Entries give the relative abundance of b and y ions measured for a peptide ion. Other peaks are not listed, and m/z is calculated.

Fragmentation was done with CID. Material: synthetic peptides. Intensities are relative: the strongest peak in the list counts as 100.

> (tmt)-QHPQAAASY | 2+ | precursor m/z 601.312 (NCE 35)
* pic 269.11 / 3 <y2>
* pic 340.15 / 2 <y3>
* pic 358.23 / 4 <b1>
* pic 360.70 / 21 <b4++>
* pic 396.22 / 43 <b5++>
* pic 411.19 / 2 <y4>
* pic 422.70 / 2 <y8++>
* pic 431.74 / 95 <b6++>
* pic 467.26 / 100 <b7++>
* pic 482.22 / 3 <y5>
* pic 495.29 / 49 <b2>
* pic 510.77 / 39 <b8++>
* pic 707.34 / 23 <y7>
* pic 720.40 / 11 <b4>
* pic 791.44 / 6 <b5>
* pic 844.39 / 1 <y8>
* pic 862.47 / 5 <b6>
* pic 933.51 / 3 <b7>

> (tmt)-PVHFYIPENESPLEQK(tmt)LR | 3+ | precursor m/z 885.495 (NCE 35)
* pic 282.18 / 4 <b3++>
* pic 355.71 / 8 <b4++>
* pic 387.26 / 8 <y4++>
* pic 426.29 / 22 <b2>
* pic 437.24 / 10 <b5++>
* pic 493.79 / 4 <b6++>
* pic 542.31 / 2 <b7++>
* pic 556.85 / 12 <y7++>
* pic 563.35 / 27 <b3>
* pic 600.37 / 45 <y8++>
* pic 645.46 / 4 <y3>
* pic 664.89 / 4 <y9++>
* pic 710.42 / 22 <b4>
* pic 721.91 / 20 <y10++>
* pic 728.38 / 6 <b10++>
* pic 771.89 / 6 <b11++>
* pic 773.52 / 12 <y4>
* pic 786.43 / 6 <y11++>
* pic 820.42 / 6 <b12++>
* pic 834.96 / 100 <y12++>
* pic 873.48 / 20 <b5>
* pic 891.50 / 10 <y13++>
* pic 902.56 / 6 <y5>
* pic 941.48 / 4 <b14++>
* pic 973.03 / 35 <y14++>
* pic 986.57 / 59 <b6>
* pic 1015.65 / 4 <y6>
* pic 1046.57 / 37 <y15++>
* pic 1083.62 / 2 <b7>
* pic 1112.70 / 27 <y7>
* pic 1115.10 / 22 <y16++>
* pic 1164.63 / 6 <y17++>
* pic 1184.14 / 4 <b16++>
* pic 1199.73 / 14 <y8>
* pic 1212.66 / 16 <b8>
* pic 1240.68 / 20 <b17++>
* pic 1328.77 / 4 <y9>
* pic 1442.82 / 4 <y10>
* pic 1455.75 / 8 <b10>
* pic 1542.78 / 2 <b11>
* pic 1668.91 / 24 <y12>
* pic 1782.00 / 2 <y13>

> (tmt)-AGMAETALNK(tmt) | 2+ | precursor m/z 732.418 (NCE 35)
* pic 301.21 / 27 <b1>
* pic 358.23 / 45 <b2>
* pic 376.28 / 58 <y1>
* pic 452.77 / 3 <y6++>
* pic 488.29 / 10 <y7++>
* pic 489.27 / 66 <b3>
* pic 490.32 / 76 <y2>
* pic 560.31 / 45 <b4>
* pic 603.40 / 59 <y3>
* pic 674.44 / 46 <y4>
* pic 689.35 / 86 <b5>
* pic 775.49 / 100 <y5>
* pic 790.40 / 43 <b6>
* pic 861.43 / 62 <b7>
* pic 904.53 / 56 <y6>
* pic 974.52 / 72 <b8>
* pic 975.57 / 83 <y7>
* pic 1088.56 / 50 <b9>
* pic 1106.61 / 48 <y8>
* pic 1163.63 / 59 <y9>

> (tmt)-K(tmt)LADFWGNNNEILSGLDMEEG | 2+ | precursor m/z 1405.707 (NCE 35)
* pic 587.43 / 12 <b1>
* pic 693.28 / 1 <y6>
* pic 700.51 / 10 <b2>
* pic 750.30 / 2 <y7>
* pic 771.55 / 14 <b3>
* pic 809.94 / 13 <b10++>
* pic 837.33 / 7 <y8>
* pic 874.46 / 56 <b11++>
* pic 886.58 / 98 <b4>
* pic 931.00 / 48 <b12++>
* pic 950.41 / 11 <y9>
* pic 987.55 / 48 <b13++>
* pic 1031.06 / 27 <b14++>
* pic 1033.64 / 24 <b5>
* pic 1059.57 / 23 <b15++>
* pic 1063.50 / 7 <y10>
* pic 1116.11 / 31 <b16++>
* pic 1173.63 / 100 <b17++>
* pic 1192.54 / 5 <y11>
* pic 1219.72 / 30 <b6>
* pic 1239.15 / 22 <b18++>
* pic 1276.75 / 11 <b7>
* pic 1303.67 / 46 <b19++>
* pic 1306.58 / 3 <y12>
* pic 1368.19 / 48 <b20++>
* pic 1390.79 / 6 <b8>
* pic 1420.63 / 1 <y13>
* pic 1504.83 / 13 <b9>
* pic 1534.67 / 1 <y14>
* pic 1591.69 / 6 <y15>
* pic 1618.87 / 13 <b10>
* pic 1747.92 / 26 <b11>
* pic 1777.77 / 3 <y16>
* pic 1861.00 / 40 <b12>
* pic 1924.84 / 4 <y17>
* pic 1974.08 / 30 <b13>

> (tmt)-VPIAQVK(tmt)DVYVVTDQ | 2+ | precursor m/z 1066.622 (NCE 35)
* pic 329.24 / 12 <b1>
* pic 462.22 / 1 <y4>
* pic 539.38 / 3 <b3>
* pic 561.29 / 1 <y5>
* pic 597.90 / 3 <b7++>
* pic 610.41 / 3 <b4>
* pic 655.42 / 21 <b8++>
* pic 704.95 / 17 <b9++>
* pic 738.47 / 5 <b5>
* pic 786.48 / 44 <b10++>
* pic 823.42 / 2 <y7>
* pic 836.02 / 65 <b11++>
* pic 837.54 / 14 <b6>
* pic 885.55 / 58 <b12++>
* pic 902.51 / 2 <y14++>
* pic 936.07 / 16 <b13++>
* pic 993.59 / 100 <b14++>
* pic 1194.80 / 2 <b7>
* pic 1295.70 / 4 <y9>
* pic 1309.82 / 7 <b8>
* pic 1394.77 / 2 <y10>
* pic 1408.89 / 4 <b9>
* pic 1571.96 / 3 <b10>
* pic 1593.87 / 2 <y12>
* pic 1671.02 / 2 <b11>
* pic 1770.09 / 1 <b12>
* pic 1804.01 / 14 <y14>

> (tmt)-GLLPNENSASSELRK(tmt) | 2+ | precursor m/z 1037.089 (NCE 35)
* pic 376.28 / 15 <y1>
* pic 400.28 / 41 <b2>
* pic 513.36 / 58 <b3>
* pic 532.38 / 3 <y2>
* pic 610.41 / 5 <b4>
* pic 645.46 / 27 <y3>
* pic 724.46 / 6 <b5>
* pic 732.39 / 2 <y11++>
* pic 774.50 / 3 <y4>
* pic 780.91 / 19 <y12++>
* pic 837.45 / 14 <y13++>
* pic 849.45 / 17 <b14++>
* pic 853.50 / 22 <b6>
* pic 861.54 / 5 <y5>
* pic 894.00 / 3 <y14++>
* pic 948.57 / 11 <y6>
* pic 967.54 / 7 <b7>
* pic 1019.60 / 38 <y7>
* pic 1054.57 / 5 <b8>
* pic 1106.64 / 8 <y8>
* pic 1125.61 / 5 <b9>
* pic 1212.64 / 5 <b10>
* pic 1220.68 / 27 <y9>
* pic 1299.67 / 4 <b11>
* pic 1349.72 / 4 <y10>
* pic 1428.72 / 18 <b12>
* pic 1463.77 / 3 <y11>
* pic 1541.80 / 2 <b13>
* pic 1560.82 / 100 <y12>
* pic 1673.90 / 11 <y13>
* pic 1697.90 / 7 <b14>
* pic 1786.99 / 3 <y14>

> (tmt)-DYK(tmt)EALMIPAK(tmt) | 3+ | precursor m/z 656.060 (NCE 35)
* pic 272.69 / 3 <y3++>
* pic 345.20 / 5 <b1>
* pic 376.28 / 12 <y1>
* pic 433.26 / 2 <b3++>
* pic 447.31 / 5 <y2>
* pic 497.78 / 10 <b4++>
* pic 533.30 / 21 <b5++>
* pic 544.37 / 85 <y3>
* pic 589.84 / 63 <b6++>
* pic 711.91 / 100 <b8++>
* pic 760.43 / 3 <b9++>
* pic 788.49 / 8 <y5>
* pic 795.95 / 3 <b10++>
* pic 811.49 / 7 <y10++>
* pic 901.57 / 3 <y6>
* pic 972.61 / 3 <y7>
* pic 994.56 / 1 <b4>
* pic 1178.68 / 1 <b6>
* pic 1309.72 / 2 <b7>
* pic 1422.81 / 2 <b8>

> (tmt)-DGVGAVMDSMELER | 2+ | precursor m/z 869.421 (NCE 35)
* pic 345.20 / 18 <b1>
* pic 402.22 / 11 <b2>
* pic 417.25 / 9 <y3>
* pic 501.29 / 16 <b3>
* pic 546.29 / 3 <y4>
* pic 558.31 / 12 <b4>
* pic 619.28 / 4 <y11++>
* pic 629.35 / 25 <b5>
* pic 677.33 / 2 <y5>
* pic 728.41 / 24 <b6>
* pic 764.36 / 100 <y6>
* pic 859.45 / 9 <b7>
* pic 879.39 / 6 <y7>
* pic 974.48 / 78 <b8>
* pic 1010.43 / 19 <y8>
* pic 1061.51 / 5 <b9>
* pic 1109.50 / 11 <y9>
* pic 1180.53 / 8 <y10>
* pic 1192.55 / 3 <b10>
* pic 1237.56 / 30 <y11>
* pic 1321.60 / 13 <b11>
* pic 1336.62 / 3 <y12>
* pic 1393.65 / 28 <y13>
* pic 1434.68 / 3 <b12>
* pic 1563.72 / 12 <b13>

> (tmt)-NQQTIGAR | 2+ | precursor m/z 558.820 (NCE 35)
* pic 175.12 / 30 <y1>
* pic 208.63 / 2 <y4++>
* pic 246.16 / 2 <y2>
* pic 259.16 / 4 <y5++>
* pic 303.18 / 19 <y3>
* pic 323.19 / 14 <y6++>
* pic 344.21 / 28 <b1>
* pic 387.22 / 9 <y7++>
* pic 416.26 / 18 <y4>
* pic 472.27 / 49 <b2>
* pic 517.31 / 28 <y5>
* pic 600.33 / 40 <b3>
* pic 645.37 / 25 <y6>
* pic 701.38 / 82 <b4>
* pic 773.43 / 44 <y7>
* pic 814.46 / 100 <b5>
* pic 871.48 / 49 <b6>
* pic 942.52 / 86 <b7>

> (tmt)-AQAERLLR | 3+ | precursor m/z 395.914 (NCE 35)
* pic 175.12 / 33 <y1>
* pic 201.15 / 6 <y3++>
* pic 279.20 / 58 <y4++>
* pic 288.20 / 19 <y2>
* pic 301.21 / 8 <b1>
* pic 343.72 / 4 <y5++>
* pic 379.24 / 18 <y6++>
* pic 401.29 / 23 <y3>
* pic 429.27 / 34 <b2>
* pic 443.27 / 8 <y7++>
* pic 449.77 / 33 <b6++>
* pic 500.30 / 30 <b3>
* pic 506.31 / 100 <b7++>
* pic 557.39 / 2 <y4>
* pic 629.35 / 29 <b4>

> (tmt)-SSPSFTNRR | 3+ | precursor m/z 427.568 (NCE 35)
* pic 166.11 / 6 <y2++>
* pic 175.12 / 57 <y1>
* pic 223.14 / 6 <y3++>
* pic 273.66 / 17 <y4++>
* pic 317.20 / 11 <b1>
* pic 331.22 / 9 <y2>
* pic 347.19 / 17 <y5++>
* pic 390.71 / 11 <y6++>
* pic 404.23 / 89 <b2>
* pic 439.24 / 17 <y7++>
* pic 445.26 / 14 <y3>
* pic 482.75 / 23 <y8++>
* pic 501.29 / 6 <b3>
* pic 546.31 / 14 <y4>
* pic 553.79 / 100 <b8++>
* pic 588.32 / 74 <b4>
* pic 693.38 / 3 <y5>
* pic 735.39 / 20 <b5>
* pic 836.44 / 3 <b6>
* pic 950.48 / 3 <b7>